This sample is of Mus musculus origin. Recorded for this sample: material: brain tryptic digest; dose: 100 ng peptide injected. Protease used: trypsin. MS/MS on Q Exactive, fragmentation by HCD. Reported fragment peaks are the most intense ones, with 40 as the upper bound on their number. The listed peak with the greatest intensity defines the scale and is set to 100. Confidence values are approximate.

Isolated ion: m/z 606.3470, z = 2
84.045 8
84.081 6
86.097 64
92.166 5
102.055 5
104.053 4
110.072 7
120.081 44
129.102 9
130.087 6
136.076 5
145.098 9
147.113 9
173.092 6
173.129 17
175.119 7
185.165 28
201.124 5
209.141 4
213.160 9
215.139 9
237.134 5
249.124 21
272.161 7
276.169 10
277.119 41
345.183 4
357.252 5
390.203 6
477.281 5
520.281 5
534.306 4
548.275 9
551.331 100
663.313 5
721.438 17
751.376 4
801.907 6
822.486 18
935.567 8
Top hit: EFLSEKFALK
Chance of being right: 0.85
Cleavages seen: 3 of 9
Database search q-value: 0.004
Protein: ALX homeobox protein 1 (Alx1, Q8C8B0)
Protein positions: 2-11
Protein's organism: Mus musculus
Measured neutral mass: 1210.679 Da
Residues whose order the peaks leave open: E1-F2, S4-L9
Assigned peaks: 86.097 = imm L/I; 120.081 = imm F; 277.119 = b2; 249.124 = a2; 173.129 = int. LS-28; 276.169 = int. KF; 147.113 = y1; 129.102 = y1-18; 935.567 = y8; 84.045 = imm E-18; 390.203 = b3; 130.087 = y1-17; 84.081 = imm K-17; 201.124 = int. LS; 102.055 = a1